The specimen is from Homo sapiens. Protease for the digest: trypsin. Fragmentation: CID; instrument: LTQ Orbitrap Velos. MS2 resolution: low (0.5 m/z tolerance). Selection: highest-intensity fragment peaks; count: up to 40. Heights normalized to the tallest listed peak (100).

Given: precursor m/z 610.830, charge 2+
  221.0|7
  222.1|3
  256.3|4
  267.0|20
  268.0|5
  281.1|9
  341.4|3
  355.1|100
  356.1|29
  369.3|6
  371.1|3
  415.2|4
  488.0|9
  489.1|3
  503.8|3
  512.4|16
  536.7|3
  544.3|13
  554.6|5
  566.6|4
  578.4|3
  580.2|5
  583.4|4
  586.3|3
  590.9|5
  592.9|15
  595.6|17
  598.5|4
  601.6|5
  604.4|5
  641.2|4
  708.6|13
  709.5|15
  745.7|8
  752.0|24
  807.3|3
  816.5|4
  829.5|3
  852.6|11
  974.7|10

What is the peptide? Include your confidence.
{"LAALPENPPAID": "secure"}

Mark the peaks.
* 256.3 = b3
* 341.4 = a4
* 369.3 = b4
* 415.2 = y4
* 512.4 = y5
* 595.6 = b6
* 709.5 = b7
* 852.6 = y8
* 974.7 = b10